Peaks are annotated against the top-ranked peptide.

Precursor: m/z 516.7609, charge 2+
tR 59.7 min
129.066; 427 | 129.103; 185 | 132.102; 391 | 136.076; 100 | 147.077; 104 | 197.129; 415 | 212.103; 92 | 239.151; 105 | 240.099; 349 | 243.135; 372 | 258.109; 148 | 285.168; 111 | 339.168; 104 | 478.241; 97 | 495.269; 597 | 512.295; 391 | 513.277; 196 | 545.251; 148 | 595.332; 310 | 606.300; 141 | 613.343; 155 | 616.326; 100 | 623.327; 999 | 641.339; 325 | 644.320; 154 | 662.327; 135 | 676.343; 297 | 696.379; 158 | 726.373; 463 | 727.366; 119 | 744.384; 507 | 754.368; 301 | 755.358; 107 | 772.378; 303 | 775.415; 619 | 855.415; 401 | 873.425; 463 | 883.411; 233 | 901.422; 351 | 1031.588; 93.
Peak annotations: 132.102 = y1+, 676.343 = y5+, 775.415 = y6+, 258.109 = b2+, 513.277 = b4+, 641.339 = b5+, 772.378 = b6+, 901.422 = b7+, 243.135 = y2-H2O+, 240.099 = b2-H2O+, 339.168 = b3-H2O+, 495.269 = b4-H2O+, 623.327 = b5-H2O+, 754.368 = b6-H2O+, 755.358 = b6-NH3+, 883.411 = b7-H2O+, 613.343 = a5+, 744.384 = a6+, 873.425 = a7+, 285.168 = int. RQ, 512.295 = int. QVRQ, 545.251 = int. RQME
Leading candidate: EQVRQMEI (confidence 99%)
Modified residues: none; Molecular formula: C42H73N13O15S; Matched intensity: 67%; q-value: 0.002; Organism: Homo sapiens; Residues whose order the peaks leave open: E1-Q2

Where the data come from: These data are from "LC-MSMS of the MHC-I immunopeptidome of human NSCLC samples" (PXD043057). The biological source of the sample is Homo sapiens. The sample: material: lung tumor tissue; clinical group: non-small cell lung carcinoma; extract: MHC class I immunoprecipitation (W6/32), eluted peptides. Protease treatment was omitted before the peptides were measured. Acquisition was done on orbitrap.